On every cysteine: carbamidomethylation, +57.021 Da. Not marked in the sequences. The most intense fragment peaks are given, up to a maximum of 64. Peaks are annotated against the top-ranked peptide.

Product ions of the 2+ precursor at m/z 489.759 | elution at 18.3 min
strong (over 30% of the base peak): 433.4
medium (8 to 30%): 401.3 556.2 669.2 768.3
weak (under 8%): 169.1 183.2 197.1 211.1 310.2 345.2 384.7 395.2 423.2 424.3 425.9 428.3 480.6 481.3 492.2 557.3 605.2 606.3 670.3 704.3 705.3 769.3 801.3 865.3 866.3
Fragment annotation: 211.1 (b_2), 310.2 (b_3), 384.7 (y_6(2+)), 423.2 (b_4), 424.3 (y_7-H2O(2+)), 433.4 (y_7(2+)), 556.2 (y_4), 557.3 (y_4 13C), 669.2 (y_5), 670.3 (y_5 13C), 768.3 (y_6), 769.3 (y_6 13C), 865.3 (y_7), 866.3 (y_7 13C)
Best candidate: IPVIM[Oxidation]M[Oxidation]SR 99%
Modified residues: oxidation on M5 and oxidation on M6; Theoretical neutral mass: 977.5038 Da; Intensity explained: 72%; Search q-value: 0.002; Measured neutral mass: 977.503 Da

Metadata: Material from Arabidopsis thaliana was analysed. The proteins were cleaved with trypsin. The instrument was LTQ Orbitrap, and the fragmentation method was CID. The fragment scans are low resolution (about ±0.5 m/z).